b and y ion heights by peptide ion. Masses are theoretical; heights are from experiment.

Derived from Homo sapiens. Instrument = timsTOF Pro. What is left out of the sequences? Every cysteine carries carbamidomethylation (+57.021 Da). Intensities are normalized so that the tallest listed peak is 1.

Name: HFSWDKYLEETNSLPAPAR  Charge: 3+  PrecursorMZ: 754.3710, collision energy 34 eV
-----
256.15[0.68] = y5^2
285.13[0.40] = b2
337.14[0.44] = b5^2
343.21[0.46] = y3
372.17[0.22] = b3
414.25[0.37] = y4
482.72[0.43] = b7^2
511.30[1.00] = y5
528.28[0.44] = y10^2
539.26[0.45] = b8^2
558.25[0.50] = b4
603.78[0.47] = b9^2
624.38[0.51] = y6
668.30[0.30] = b10^2
673.27[0.38] = b5
711.41[0.41] = y7
718.83[0.28] = b11^2
730.87[0.48] = y13^2
775.85[0.34] = b12^2
801.37[0.25] = b6
819.37[0.30] = b13^2
825.46[0.23] = y8
875.91[0.46] = b14^2
926.51[0.27] = y9
945.47[0.27] = y16^2
959.95[0.28] = b16^2
964.43[0.29] = b7
988.99[0.40] = y17^2
1055.55[0.13] = y10
1062.52[0.32] = y18^2
1077.52[0.10] = b8
1184.59[0.14] = y11
1297.67[0.05] = y12
-----

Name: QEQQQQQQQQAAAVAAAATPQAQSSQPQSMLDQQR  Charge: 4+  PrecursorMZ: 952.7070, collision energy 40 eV
-----
258.11[0.70] = b2
431.24[0.63] = y3
439.21[0.42] = y7^2
514.23[0.85] = b4
546.26[0.48] = y4
551.77[1.00] = y9^2
642.28[0.51] = b5
659.31[0.44] = y11^2
659.35[0.29] = y5
770.34[0.63] = b6
790.39[0.38] = y6
877.42[0.44] = y7
898.40[0.44] = b7
914.93[0.60] = y16^2
965.46[0.69] = y17^2
1000.98[0.86] = y18^2
1036.49[0.67] = y19^2
1072.01[0.44] = y20^2
1102.53[0.57] = y9
1424.65[0.21] = b12
1455.71[0.29] = y28^2
-----

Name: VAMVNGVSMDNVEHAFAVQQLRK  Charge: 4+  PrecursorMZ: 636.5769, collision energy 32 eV
-----
302.15[0.51] = b3
386.25[0.50] = y6^2
401.22[0.27] = b4
416.30[0.29] = y3
544.36[0.27] = y4
572.29[0.29] = b6
599.35[0.36] = y10^2
663.87[0.59] = y11^2
672.42[0.43] = y5
713.40[0.38] = y12^2
770.42[0.90] = y13^2
771.48[0.30] = y6
827.94[0.27] = y14^2
842.52[0.47] = y7
893.46[0.35] = y15^2
936.97[1.00] = y16^2
986.51[0.45] = y17^2
989.59[0.37] = y8
1004.45[0.10] = b10
1015.02[0.28] = y18^2
1060.63[0.20] = y9
1072.04[0.66] = y19^2
1197.69[0.38] = y10
-----

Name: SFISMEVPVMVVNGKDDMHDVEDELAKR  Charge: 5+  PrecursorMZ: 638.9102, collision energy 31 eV
-----
235.11[0.23] = b2
348.19[0.57] = b3
435.22[0.27] = b4
487.34[0.16] = y4
537.77[0.64] = y9^2
606.30[0.68] = y10^2
616.38[1.00] = y5
671.82[0.14] = y11^2
695.31[0.18] = b6
729.34[0.44] = y12^2
731.40[0.39] = y6
794.38[0.33] = b7
860.45[0.28] = y7
936.43[0.42] = y16^2
959.52[0.33] = y8
985.97[0.47] = y17^2
1035.50[0.35] = y18^2
1074.54[0.38] = y9
1101.02[0.43] = y19^2
1319.67[0.16] = b12
-----

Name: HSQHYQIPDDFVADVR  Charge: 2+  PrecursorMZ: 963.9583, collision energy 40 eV
-----
225.10[0.60] = b2
274.19[0.69] = y2
389.21[0.69] = y3
490.22[0.85] = b4
653.28[0.63] = b5
781.34[0.57] = b6
821.42[1.00] = y7
894.42[0.69] = b7
1033.49[0.74] = y9
1221.53[0.49] = b10
-----

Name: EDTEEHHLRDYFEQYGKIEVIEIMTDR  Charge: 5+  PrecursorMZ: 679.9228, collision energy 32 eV
-----
391.19[1.00] = y3
522.23[0.94] = y4
574.26[0.95] = b9^2
635.32[0.53] = y5
764.36[0.44] = y6
851.36[0.76] = b13^2
877.44[0.45] = y7
915.39[0.66] = b14^2
976.51[0.57] = y8
996.92[0.51] = b15^2
1025.43[0.44] = b16^2
1260.08[0.63] = b20^2
-----

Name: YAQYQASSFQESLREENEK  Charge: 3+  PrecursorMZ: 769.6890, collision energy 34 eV
-----
235.11[0.82] = b2
363.17[0.75] = b3
390.20[0.37] = y3
526.23[0.50] = b4
567.28[1.00] = y9^2
648.28[0.50] = y5
704.84[0.50] = y11^2
748.35[0.76] = y12^2
791.87[0.77] = y13^2
827.39[0.73] = y14^2
891.42[0.80] = y15^2
917.47[0.42] = y7
972.95[0.74] = y16^2
1036.98[0.75] = y17^2
1072.50[0.45] = y18^2
1261.60[0.37] = y10
-----

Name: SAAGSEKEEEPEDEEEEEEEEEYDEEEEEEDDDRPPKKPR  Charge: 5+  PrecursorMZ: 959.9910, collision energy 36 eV
-----
400.27[0.41] = y3
497.30[0.31] = y8^2
744.80[1.00] = b14^2
760.35[0.52] = b8
873.84[0.87] = b16^2
889.39[0.87] = b9
938.37[0.41] = b17^2
1018.43[0.25] = b10
1138.50[0.68] = y18^2
-----

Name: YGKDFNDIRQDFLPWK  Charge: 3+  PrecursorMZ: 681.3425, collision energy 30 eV
-----
333.19[0.55] = y2
349.19[0.64] = b3
430.24[1.00] = y3
477.22[0.21] = b8^2
545.30[0.95] = y8^2
601.84[0.83] = y9^2
611.28[0.49] = b5
659.35[0.66] = y10^2
676.82[0.62] = b11^2
690.40[0.37] = y5
716.37[0.44] = y11^2
750.35[0.66] = b12^2
789.91[0.57] = y12^2
805.42[0.76] = y6
806.89[0.62] = b13^2
840.35[0.41] = b7
847.42[0.45] = y13^2
855.42[0.46] = b14^2
911.47[0.91] = y14^2
933.48[0.17] = y7
939.98[0.77] = y15^2
948.46[0.46] = b15^2
953.44[0.35] = b8
-----

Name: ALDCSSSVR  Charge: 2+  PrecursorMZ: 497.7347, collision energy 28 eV
-----
274.19[0.42] = y2
300.16[0.33] = b3
361.22[0.33] = y3
448.25[0.33] = y4
535.28[1.00] = y5
695.31[0.22] = y6
810.34[0.36] = y7
-----

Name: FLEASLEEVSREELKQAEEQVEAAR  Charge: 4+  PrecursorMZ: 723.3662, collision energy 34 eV
-----
261.16[0.78] = b2
317.19[0.24] = y3
390.20[0.90] = b3
446.24[1.00] = y4
461.24[0.63] = b4
545.30[0.60] = y5
629.82[0.55] = y11^2
673.36[0.67] = y6
686.36[0.84] = y12^2
750.89[0.61] = y13^2
802.41[0.46] = y7
815.41[0.68] = y14^2
919.44[0.87] = b8
931.45[0.72] = y8
936.97[0.46] = y16^2
986.51[0.60] = y17^2
1002.49[0.38] = y9
1115.55[0.18] = y19^2
1130.54[0.54] = y10
1258.64[0.34] = y11
1371.72[0.39] = y12
-----

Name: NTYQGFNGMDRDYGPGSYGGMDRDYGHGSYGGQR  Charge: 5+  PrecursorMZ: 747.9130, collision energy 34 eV
-----
379.16[0.78] = b3
667.32[0.53] = y6
856.86[1.00] = y16^2
918.42[0.34] = y9
938.40[0.79] = y17^2
1087.46[0.62] = y21^2
-----

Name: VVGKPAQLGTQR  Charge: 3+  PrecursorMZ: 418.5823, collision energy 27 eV
-----
256.17[0.36] = b3
303.18[0.39] = y2
387.22[0.42] = y7^2
435.74[0.51] = y8^2
461.25[0.67] = y4
499.79[0.36] = y9^2
574.33[1.00] = y5
577.84[0.61] = y11^2
702.39[0.49] = y6
773.43[0.31] = y7
870.48[0.36] = y8
-----